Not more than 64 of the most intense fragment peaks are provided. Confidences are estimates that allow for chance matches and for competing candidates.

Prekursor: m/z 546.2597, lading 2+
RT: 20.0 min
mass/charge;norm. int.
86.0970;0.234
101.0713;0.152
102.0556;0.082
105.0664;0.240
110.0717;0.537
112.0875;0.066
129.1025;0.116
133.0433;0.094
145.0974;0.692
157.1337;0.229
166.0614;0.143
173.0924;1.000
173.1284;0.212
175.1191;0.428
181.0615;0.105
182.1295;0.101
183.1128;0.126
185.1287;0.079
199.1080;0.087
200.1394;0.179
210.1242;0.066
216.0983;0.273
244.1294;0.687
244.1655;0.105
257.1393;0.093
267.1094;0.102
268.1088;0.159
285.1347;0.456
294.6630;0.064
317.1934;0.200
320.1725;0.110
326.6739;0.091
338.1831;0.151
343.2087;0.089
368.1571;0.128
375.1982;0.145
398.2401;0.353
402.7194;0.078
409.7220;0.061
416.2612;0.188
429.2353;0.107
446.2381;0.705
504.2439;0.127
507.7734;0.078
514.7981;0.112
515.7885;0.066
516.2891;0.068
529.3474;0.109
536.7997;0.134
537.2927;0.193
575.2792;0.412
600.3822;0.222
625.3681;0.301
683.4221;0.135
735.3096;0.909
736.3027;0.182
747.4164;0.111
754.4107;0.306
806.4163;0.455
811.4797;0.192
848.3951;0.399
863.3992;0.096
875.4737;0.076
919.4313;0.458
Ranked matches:
1) TAALC[+57.0215]AEAER (confidence 99%)
Mods: carbamidomethylation on C5 | Formula: C43H74N14O17S | Intensity explained: 41% | Backbone bonds with an ion: 7 of 9 | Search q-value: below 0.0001 | Measured neutral mass: 1090.505 Da
What each peak is:
immonium L/I: 86.0970
immonium E: 102.0556
immonium R-17: 112.0875
immonium C(cam): 133.0433
a2: 145.0974
b2: 173.0924
y1: 175.1191
b3: 244.1294
y6(2+): 368.1571
y3: 375.1982
y4: 504.2439
y5: 575.2792
y6: 735.3096
y7: 848.3951
y8: 919.4313
Probably mixed in: SQQM[+15.9949]ALVAAR (2+, m/z 545.79): b2 216.0983, y3 317.1934, y4 416.2612, y5 529.3474, y6 600.3822, y7 747.4164, y8 875.4737

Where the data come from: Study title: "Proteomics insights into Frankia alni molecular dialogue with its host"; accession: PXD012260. Biological source: Frankia alni ACN14a. Recorded for this sample: strain: ACN14a. The enzyme used for digestion was trypsin. The instrument used was Q Exactive.